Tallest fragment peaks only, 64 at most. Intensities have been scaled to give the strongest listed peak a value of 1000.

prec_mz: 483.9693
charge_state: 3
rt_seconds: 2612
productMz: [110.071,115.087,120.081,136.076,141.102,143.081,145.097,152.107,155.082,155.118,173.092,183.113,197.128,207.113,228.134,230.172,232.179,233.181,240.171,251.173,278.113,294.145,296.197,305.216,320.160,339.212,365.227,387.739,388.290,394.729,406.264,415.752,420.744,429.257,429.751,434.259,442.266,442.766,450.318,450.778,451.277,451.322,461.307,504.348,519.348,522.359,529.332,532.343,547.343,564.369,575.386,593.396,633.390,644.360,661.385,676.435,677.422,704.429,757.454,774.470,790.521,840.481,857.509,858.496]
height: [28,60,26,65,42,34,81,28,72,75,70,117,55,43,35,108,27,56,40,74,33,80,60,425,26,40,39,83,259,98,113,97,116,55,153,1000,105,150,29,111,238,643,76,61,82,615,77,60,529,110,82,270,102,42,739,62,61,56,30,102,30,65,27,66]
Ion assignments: 451.322 [y1], 522.359 [y2], 593.396 [y3], 676.435 [y4], 434.259 [b1], 547.343 [b2], 661.385 [b3], 774.470 [b4], 857.509 [b5], 504.348 [y2-H2O], 575.386 [y3-H2O], 529.332 [b2-H2O], 644.360 [b3-NH3], 840.481 [b5-NH3], 406.264 [a1], 519.348 [a2], 633.390 [a3], 115.087 [internal-AA-CO], 143.081 [internal-AA], 155.082 [internal-T[Dehydrated]A], 197.128 [internal-IT[Dehydrated]], 228.134 [internal-LN], 305.216 [tag ion]
Possible identities: {"[TMTpro]-ELNIT[Dehydrated]AAK[TMTpro]": 0.90}
Precursor error: +0.9 ppm
Backbone bonds with an ion: 7 of 7
Neutral mass: 1448.886 Da

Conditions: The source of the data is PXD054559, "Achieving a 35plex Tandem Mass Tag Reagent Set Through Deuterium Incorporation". The sample under study is from Homo sapiens. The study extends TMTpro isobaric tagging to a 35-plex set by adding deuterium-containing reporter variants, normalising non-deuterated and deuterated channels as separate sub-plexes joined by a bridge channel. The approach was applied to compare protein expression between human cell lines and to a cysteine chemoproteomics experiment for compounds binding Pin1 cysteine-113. The sample: material: cells. The sample was digested using trypsin. Dissociation method: HCD.